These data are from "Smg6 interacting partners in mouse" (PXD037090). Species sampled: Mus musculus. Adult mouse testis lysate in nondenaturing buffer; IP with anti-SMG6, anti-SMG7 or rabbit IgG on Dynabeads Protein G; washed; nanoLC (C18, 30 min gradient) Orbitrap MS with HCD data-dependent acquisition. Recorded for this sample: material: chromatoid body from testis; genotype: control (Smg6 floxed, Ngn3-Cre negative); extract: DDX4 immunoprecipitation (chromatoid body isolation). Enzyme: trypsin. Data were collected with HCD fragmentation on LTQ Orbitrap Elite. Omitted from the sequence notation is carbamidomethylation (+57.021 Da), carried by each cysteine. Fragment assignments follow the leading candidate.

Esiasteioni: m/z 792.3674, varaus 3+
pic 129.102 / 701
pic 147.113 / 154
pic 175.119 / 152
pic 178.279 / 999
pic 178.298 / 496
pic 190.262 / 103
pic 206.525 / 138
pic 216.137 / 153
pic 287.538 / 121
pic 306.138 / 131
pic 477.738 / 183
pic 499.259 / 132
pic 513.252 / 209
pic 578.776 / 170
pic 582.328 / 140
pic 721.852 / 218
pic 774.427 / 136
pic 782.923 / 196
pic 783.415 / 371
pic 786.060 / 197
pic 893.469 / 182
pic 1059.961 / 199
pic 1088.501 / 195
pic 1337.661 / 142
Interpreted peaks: 129.102 b(2)^2, 513.252 b(10)^2, 1059.961 y(19)^2, 1088.501 y(9), 477.738 b(9)^2, 578.776 b(11)^2, 147.113 y(1), 499.259 y(4)
Proposed peptide: KKDGSETAHAMMTCNLTHNTK (confidence 0.90)
Molecular formula: C95H159N31O34S3
Calculated mass: 2374.0828 Da
Precursor mass error: -1.0 ppm
Share of listed intensity explained: 33%
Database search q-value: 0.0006